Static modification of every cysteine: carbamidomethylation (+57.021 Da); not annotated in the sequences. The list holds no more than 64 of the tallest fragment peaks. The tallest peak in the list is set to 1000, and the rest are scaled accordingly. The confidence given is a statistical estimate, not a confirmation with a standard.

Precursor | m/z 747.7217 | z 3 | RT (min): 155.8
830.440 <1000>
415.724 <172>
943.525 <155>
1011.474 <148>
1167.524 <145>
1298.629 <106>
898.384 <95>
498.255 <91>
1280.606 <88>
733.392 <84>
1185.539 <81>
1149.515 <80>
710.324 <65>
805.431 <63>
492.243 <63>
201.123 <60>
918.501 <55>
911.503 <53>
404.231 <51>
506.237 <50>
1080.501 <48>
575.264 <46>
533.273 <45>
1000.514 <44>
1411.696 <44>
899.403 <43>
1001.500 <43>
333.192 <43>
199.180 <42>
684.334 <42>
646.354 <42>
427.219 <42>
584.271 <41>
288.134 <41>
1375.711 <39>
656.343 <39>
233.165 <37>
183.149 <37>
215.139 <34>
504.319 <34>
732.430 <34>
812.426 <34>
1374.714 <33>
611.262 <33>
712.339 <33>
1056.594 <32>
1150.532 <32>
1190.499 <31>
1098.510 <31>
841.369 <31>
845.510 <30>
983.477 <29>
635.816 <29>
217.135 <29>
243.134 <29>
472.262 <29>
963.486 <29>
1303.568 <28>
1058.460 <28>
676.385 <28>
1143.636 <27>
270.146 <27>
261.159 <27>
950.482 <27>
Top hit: GETWHVMGISSLLPSLEAWK
Estimated confidence: 99%
Alternatives: none
PTMs: none; Molecular formula: C103H157N25O29S; Precursor mass error: +5.9 ppm; Matched intensity: 73%; Cleavages seen: 14 of 19; Protein: D-3-phosphoglycerate dehydrogenase (PHGDH, O43175); Protein positions: 503-522; Species: Homo sapiens; Observed mass: 2240.143 Da; Order not fixed by the main ion series: G1-H5, W19-K20
Identified fragments: 201.123: IS internal, 215.139: LE-CO internal, 243.134: LE internal, 288.134: TW internal, 333.192: y2, 404.231: y3, 415.724: y7^2+, 427.219: PSLE internal, 472.262: y8^2+, 498.255: PSLEA internal, 506.237: b9^2+, 533.273: y4, 584.271: b11-H2O^2+, 611.262: b5, 646.354: y5, 684.334: PSLEAW internal, 710.324: b6, 733.392: y6, 812.426: y7-H2O, 830.440: y7, 841.369: b7, 898.384: b8, 943.525: y8, 983.477: a9, 1011.474: b9, 1056.594: y9, 1080.501: b10-H2O, 1098.510: b10, 1143.636: y10, 1167.524: b11-H2O, 1185.539: b11, 1280.606: b12-H2O, 1298.629: b12, 1411.696: b13

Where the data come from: This one is from Homo sapiens. Experimental condition: run type: fraction series; material: cell lysate tryptic digest; method: 2D SCX-RP UHPLC-MS/MS, long gradients; fraction: SCX 100 mM salt step. Peptides were fragmented with HCD.